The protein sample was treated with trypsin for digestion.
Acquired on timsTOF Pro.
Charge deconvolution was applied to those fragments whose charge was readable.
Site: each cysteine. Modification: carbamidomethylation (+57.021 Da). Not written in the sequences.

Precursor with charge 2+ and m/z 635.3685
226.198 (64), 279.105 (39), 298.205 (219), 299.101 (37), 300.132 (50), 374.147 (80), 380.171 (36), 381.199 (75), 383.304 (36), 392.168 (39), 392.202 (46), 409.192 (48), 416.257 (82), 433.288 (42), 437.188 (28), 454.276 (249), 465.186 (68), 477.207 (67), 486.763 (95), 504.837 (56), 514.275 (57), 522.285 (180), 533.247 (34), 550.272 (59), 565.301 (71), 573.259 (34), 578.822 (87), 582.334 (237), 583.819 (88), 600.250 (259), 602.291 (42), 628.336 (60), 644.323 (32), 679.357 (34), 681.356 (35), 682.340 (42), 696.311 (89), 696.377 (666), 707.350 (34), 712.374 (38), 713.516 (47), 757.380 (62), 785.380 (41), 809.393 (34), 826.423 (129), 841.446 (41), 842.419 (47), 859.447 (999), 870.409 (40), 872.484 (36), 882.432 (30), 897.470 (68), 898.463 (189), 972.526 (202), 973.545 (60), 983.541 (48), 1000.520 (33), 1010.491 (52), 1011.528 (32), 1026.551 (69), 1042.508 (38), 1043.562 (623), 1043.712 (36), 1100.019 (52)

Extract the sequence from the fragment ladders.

The precursor's neutral mass is 1268.722 Da, given m/z 635.3685 and charge 2+.

Here is the y series, read from the C-terminus and starting from water plus a proton (19.018):
y? 454.276: +435.258 = residues left unassigned
y? 582.334: +128.058 = Q
y? 696.377: +114.043 = N
y? 859.447: +163.070 = Y
y? 972.526: +113.079 = L/I
y? 1043.562: +71.036 = A
MH+ - last y ion: 226.17 = a mass that would fit L/I + L/I

Reading, N- to C-terminus: (226.17 Da)ALYNQ(435.258 Da) (unresolved stretches are given as masses). Each L may be isoleucine.

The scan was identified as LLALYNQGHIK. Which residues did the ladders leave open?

The gap of 226.17 is LL, calculated 226.168.
The gap of 435.258 is GHIK, calculated 435.259.
The whole peptide comes to 1268.724 Da, against 1268.722 measured.

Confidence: high
Annotation: 454.276 = y4, 582.334 = y5, 696.377 = y6, 859.447 = y7, 972.526 = y8, 486.763 = y8^2, 1043.562 = y9, 522.285 = y9^2, 578.822 = y10^2, 679.357 = y6-NH3, 842.419 = y7-NH3, 300.132 = internal NQG, 437.188 = internal NQGH